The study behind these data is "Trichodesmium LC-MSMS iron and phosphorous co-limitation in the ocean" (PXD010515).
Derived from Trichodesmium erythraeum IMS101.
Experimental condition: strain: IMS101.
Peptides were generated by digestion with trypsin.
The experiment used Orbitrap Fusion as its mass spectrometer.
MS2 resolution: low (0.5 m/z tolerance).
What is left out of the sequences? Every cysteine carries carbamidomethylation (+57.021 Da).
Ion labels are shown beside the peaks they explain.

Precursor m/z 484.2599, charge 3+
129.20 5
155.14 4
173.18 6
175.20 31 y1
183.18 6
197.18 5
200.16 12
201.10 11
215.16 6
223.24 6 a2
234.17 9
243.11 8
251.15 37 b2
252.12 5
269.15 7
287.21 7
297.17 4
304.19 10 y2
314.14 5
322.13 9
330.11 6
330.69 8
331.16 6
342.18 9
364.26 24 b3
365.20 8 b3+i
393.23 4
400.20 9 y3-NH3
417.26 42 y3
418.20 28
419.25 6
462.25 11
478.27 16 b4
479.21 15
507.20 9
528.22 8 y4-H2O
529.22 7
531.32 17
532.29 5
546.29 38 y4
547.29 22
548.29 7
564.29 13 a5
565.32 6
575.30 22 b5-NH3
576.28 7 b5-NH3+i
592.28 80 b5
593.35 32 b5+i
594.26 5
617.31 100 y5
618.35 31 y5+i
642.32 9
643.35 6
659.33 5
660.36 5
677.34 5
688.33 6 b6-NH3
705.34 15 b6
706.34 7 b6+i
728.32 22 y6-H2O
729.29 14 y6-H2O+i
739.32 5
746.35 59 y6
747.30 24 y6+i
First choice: LHINNLEAELER
Confidence: near certain, 99%
Other possibilities: -
Modified residues: none | Explained intensity: 68% | Bond coverage: 10 of 11 | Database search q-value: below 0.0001 | Protein match: Sulfite reductase [ferredoxin] (Tery_3544, Q10YP3) | Protein positions: 541-552 | Species: Trichodesmium erythraeum | Measured neutral mass: 1449.758 Da | Order not shown by the fragments: L1-H2